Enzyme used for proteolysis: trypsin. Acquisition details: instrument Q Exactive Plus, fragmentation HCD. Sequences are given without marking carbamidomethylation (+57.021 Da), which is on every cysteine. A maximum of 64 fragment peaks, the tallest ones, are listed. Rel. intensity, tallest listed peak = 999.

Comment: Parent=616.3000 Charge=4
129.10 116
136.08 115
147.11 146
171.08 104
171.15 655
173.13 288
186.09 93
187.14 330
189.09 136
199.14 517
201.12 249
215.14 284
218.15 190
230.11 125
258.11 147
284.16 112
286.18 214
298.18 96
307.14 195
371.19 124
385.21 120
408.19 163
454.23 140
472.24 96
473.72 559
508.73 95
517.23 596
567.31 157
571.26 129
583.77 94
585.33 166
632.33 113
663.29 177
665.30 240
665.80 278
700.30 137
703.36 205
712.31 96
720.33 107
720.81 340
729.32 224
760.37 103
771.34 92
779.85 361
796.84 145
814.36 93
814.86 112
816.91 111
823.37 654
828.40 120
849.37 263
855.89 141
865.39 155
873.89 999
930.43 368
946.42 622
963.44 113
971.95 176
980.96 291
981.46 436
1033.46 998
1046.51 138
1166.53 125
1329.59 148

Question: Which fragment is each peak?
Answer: 129.10: y_1-H2O, 136.08: Imm-Y, 147.11: y_1, 171.08: internal ST-H2O, 173.13: a_2, 187.14: internal TL-CO, 189.09: internal ST, 201.12: b_2, 215.14: internal TL, 230.11: internal TQ, 307.14: y_2, 371.19: b_4-H2O, 408.19: y_3, 571.26: y_4, 583.77: y_9++, 585.33: b_6-H2O, 665.30: y_10++, 665.80: y_10++ iso1, 700.30: y_5, 720.33: y_11-H2O++, 720.81: y_11-NH3++, 729.32: y_11++, 771.34: y_12-NH3++, 779.85: y_12++, 814.36: y_13-H2O++, 814.86: y_13-NH3++, 823.37: y_13++, 828.40: y_6, 865.39: y_14-NH3++, 873.89: y_14++, 930.43: y_15++, 971.95: y_16-H2O++, 980.96: y_16++, 981.46: y_16++ iso1, 1166.53: y_9, 1329.59: y_10

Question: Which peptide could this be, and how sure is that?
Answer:
1. LSSTLTLTSTQYNSHKEYTCK (high, 99%)

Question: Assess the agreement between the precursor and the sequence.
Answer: The error is -3.5 ppm, given a calculated m/z of 616.3022.

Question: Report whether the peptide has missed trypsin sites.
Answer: Missed sites: 1, after K16.

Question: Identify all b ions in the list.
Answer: b2.